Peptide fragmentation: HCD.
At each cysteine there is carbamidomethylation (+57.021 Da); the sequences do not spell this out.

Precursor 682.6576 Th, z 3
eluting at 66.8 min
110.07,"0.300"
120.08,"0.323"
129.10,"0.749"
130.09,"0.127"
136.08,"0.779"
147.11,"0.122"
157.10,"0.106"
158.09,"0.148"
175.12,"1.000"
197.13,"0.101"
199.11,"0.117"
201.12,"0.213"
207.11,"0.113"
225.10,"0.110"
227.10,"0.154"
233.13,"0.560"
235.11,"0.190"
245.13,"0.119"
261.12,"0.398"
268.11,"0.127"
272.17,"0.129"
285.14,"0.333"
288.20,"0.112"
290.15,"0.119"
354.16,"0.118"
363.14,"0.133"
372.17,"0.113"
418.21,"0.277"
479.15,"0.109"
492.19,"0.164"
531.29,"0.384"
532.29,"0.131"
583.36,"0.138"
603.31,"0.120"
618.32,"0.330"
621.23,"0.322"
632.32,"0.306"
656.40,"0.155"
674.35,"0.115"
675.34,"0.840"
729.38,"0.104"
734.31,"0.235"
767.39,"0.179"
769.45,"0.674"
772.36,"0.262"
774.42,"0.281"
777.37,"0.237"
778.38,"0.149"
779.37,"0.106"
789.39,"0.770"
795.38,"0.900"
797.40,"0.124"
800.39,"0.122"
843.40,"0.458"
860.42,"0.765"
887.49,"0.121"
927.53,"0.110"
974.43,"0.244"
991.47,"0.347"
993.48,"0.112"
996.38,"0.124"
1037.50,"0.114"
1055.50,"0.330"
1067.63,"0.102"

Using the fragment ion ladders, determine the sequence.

Neutral mass 2044.951 Da (precursor m/z 682.6576, 3+).

y ladder, read from the C-terminal end, beginning with water plus a proton (19.018):
y1 175.12: +156.10 = R
y2 290.15: +115.03 = D
y3 418.21: +128.06 = Q
y4 531.29: +113.08 = L/I
y5 618.32: +87.03 = S
y6 675.34: +57.02 = G
y7 789.39: +114.05 = N
y8 860.42: +71.03 = A
y9 991.47: +131.05 = M
The last y ion falls 1054.49 short of MH+, which corresponds to a gap, left open

In the b series, reading runs from the N-terminus and begins at a proton (1.007):
b2 285.14: +284.13 = a gap, perhaps F + H
b3 372.17: +87.03 = S
b5 632.32: +260.15 = a gap, perhaps F + L/I
b6 795.38: +163.06 = Y
b8 1055.50: +260.12 = a gap, perhaps L/I + M(+15.99), or P + Y

These steps get as far as (284.13 Da)S(260.15 Da)Y(260.12 Da)MANGSLQDR, leaving the gaps open. L is written for L/I.

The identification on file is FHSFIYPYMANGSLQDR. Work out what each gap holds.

FH accounts for the 284.13 gap (calc. 284.127).
FI accounts for the 260.15 gap (calc. 260.152).
PY accounts for the 260.12 gap (calc. 260.116).
Whole peptide: calculated 2044.947 Da, measured 2044.951.

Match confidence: secure
Peak identities: Imm-H (110.07) | Imm-F (120.08) | Imm-Y (136.08) | y1-NH3 (158.09) | y1 (175.12) | internal-SL (201.12) | internal-SF-CO (207.11) | internal-HS (225.10) | internal-YP-CO (233.13) | internal-SF (235.11) | internal-YP (261.12) | b2 (285.14) | y2 (290.15) | b3-H2O (354.16) | b3 (372.17) | y3 (418.21) | y4 (531.29) | y5 (618.32) | b5 (632.32) | y6 (675.34) | a6 (767.39) | y7-NH3 (772.36) | y7 (789.39) | b6 (795.38) | y8-NH3 (843.40) | y8 (860.42) | y9 (991.47) | b8 (1055.50)